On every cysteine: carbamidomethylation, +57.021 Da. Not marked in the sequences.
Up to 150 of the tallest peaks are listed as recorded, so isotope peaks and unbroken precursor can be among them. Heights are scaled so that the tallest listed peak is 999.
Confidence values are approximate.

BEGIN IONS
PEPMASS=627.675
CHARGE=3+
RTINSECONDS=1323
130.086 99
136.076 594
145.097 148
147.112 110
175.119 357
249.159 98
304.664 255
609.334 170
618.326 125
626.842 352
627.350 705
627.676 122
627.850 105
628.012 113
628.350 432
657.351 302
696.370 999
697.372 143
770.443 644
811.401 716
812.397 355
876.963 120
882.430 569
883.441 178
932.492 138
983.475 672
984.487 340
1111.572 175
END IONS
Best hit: KGLADTALKTAN(deam)SGYLTR
ID confidence: almost certain, 99%
Also possible: none
Calculated mass: 1880.0003 Da | Share of listed intensity explained: 68% | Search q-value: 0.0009 | Neutral mass: 1880.003 Da
Ions assigned:
- imm Y, 136.076
- y1, 175.119
- y5, 609.334
- prec^3, 627.676
- prec^3 isotope, 628.012
- b7, 657.351
- y6, 696.370
- y6 isotope, 697.372
- b8, 770.443
- y7, 811.401
- y17^2, 876.963
- y8, 882.430
- y8 isotope, 883.441
- y9, 983.475
- y9 isotope, 984.487
- y10, 1111.572

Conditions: Peptides were generated by digestion with trypsin. Instrument: Q Exactive, HCD.